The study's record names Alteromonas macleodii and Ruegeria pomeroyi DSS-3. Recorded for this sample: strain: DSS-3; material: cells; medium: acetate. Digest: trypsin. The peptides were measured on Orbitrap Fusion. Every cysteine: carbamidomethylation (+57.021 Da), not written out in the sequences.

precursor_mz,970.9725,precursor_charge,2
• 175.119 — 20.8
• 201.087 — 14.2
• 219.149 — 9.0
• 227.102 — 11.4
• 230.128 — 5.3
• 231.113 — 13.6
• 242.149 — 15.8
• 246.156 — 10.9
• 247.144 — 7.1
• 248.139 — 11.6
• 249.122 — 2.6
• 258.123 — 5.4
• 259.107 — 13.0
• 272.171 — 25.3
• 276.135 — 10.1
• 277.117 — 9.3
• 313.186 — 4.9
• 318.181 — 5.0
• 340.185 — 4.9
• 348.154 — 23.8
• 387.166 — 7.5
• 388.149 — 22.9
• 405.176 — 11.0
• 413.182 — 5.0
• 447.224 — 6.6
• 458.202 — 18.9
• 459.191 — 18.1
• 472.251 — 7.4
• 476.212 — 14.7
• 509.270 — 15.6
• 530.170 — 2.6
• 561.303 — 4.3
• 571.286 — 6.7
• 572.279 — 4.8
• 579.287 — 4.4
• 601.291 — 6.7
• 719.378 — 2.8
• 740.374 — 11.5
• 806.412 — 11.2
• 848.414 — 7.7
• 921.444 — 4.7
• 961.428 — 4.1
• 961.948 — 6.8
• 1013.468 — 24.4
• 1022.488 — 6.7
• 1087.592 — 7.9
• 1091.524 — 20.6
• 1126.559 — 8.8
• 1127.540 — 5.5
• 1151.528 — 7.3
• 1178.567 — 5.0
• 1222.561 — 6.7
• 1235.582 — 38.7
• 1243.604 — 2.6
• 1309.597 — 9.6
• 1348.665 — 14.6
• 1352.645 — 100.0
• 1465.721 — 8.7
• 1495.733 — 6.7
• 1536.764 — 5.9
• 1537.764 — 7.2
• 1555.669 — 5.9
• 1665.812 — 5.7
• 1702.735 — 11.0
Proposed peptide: QFEALPELPWEEAEPR, 99%
Calculated mass: 1939.9316 Da
Precursor mass error: -0.6 ppm
Share of listed intensity explained: 58%
Bond coverage: 10 of 15
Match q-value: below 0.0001
Protein match: Glycosyl transferase family 2 (SPO1016, Q5LUN7)
Observed mass: 1939.930 Da
Order taken from the database: Q1-F2, P6-E7, P9-E11, A13-E14
Identified fragments:
y11+: 1352.65
y2+: 272.17
y8+: 1013.47
internal FEA: 348.15
b3-NH3+: 388.15
y1+: 175.12
b4-H2O+: 458.20
b4-NH3+: 459.19
b4+: 476.21
internal EA: 201.09
b2-NH3+: 259.11
a2+: 248.14
internal PE: 227.10
b3+: 405.18
b2+: 276.14
internal FE: 277.12
y9+: 1126.56
y12+: 1465.72
b3-H2O+: 387.17
y4+: 472.25
y13+ isotope: 1537.76
b5-H2O+: 571.29
y5+: 601.29
y13+: 1536.76
y14+: 1665.81
b2-H2O+: 258.12
internal PWE: 413.18
internal LPE: 340.19
internal FE-CO: 249.12